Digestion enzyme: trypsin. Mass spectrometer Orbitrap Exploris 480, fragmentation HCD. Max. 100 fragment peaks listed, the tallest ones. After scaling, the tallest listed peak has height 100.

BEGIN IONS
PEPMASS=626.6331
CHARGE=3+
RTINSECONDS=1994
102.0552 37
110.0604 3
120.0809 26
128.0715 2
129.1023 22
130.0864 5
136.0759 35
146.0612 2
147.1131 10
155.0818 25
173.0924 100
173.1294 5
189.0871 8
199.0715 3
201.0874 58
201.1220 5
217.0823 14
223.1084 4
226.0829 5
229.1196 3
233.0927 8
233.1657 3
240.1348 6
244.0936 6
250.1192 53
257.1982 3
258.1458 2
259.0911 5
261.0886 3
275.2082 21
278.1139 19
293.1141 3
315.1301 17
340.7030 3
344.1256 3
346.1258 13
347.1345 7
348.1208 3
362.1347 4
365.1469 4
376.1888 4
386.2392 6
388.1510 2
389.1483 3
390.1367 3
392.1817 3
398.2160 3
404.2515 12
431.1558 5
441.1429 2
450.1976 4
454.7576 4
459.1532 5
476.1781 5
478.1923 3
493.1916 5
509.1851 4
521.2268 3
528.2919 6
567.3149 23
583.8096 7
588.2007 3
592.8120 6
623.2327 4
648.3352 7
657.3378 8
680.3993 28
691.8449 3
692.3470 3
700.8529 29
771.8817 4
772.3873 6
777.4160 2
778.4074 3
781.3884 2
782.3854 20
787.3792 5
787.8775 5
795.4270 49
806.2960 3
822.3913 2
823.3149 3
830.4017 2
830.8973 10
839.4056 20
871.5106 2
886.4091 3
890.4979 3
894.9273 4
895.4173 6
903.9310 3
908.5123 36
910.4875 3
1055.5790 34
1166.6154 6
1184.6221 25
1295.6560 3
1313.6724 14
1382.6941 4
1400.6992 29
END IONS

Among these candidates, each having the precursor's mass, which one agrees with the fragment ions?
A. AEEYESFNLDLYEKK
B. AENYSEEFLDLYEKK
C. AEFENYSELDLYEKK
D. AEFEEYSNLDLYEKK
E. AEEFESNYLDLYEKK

Candidate B.

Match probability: 99%
Matched peaks:
102.0552 immonium E
120.0809 immonium F
129.1023 y1-H2O
130.0864 y1-NH3
136.0759 immonium Y
147.1131 y1
173.0924 a2
189.0871 internal-SE-CO
199.0715 internal-SE-H2O
201.0874 b2
201.1220 internal-LD-CO
217.0823 internal-SE
226.0829 internal-EN-H2O
229.1196 internal-LD
240.1348 internal-EK-H2O
244.0936 internal-EN
250.1192 internal-NY-CO
257.1982 y2-H2O
258.1458 internal-EK
259.0911 internal-EE
275.2082 y2
278.1139 internal-NY
293.1141 internal-YE
315.1301 b3
340.7030 y5++
346.1258 internal-SEE
347.1345 internal-NYS-H2O
365.1469 internal-NYS
376.1888 internal-FLD
386.2392 y3-H2O
392.1817 internal-DLY
398.2160 y6++
404.2515 y3
450.1976 a4
454.7576 y7++
478.1923 b4
493.1916 internal-SEEF
509.1851 internal-YSEE
521.2268 internal-DLYE
528.2919 y8++
567.3149 y4
583.8096 y9-H2O++
592.8120 y9++
648.3352 y10-H2O++
657.3378 y10++
680.3993 y5
691.8449 y11-H2O++
692.3470 y11-H2O++ 13C
700.8529 y11++
777.4160 y6-H2O
778.4074 y6-NH3
782.3854 y12++
795.4270 y6
823.3149 b7
830.4017 y13-H2O++
830.8973 y13-NH3++
839.4056 y13++
890.4979 y7-H2O
894.9273 y14-H2O++
895.4173 y14-NH3++
903.9310 y14++
908.5123 y7
1055.5790 y8
1166.6154 y9-H2O
1184.6221 y9
1295.6560 y10-H2O
1313.6724 y10
1382.6941 y11-H2O
1400.6992 y11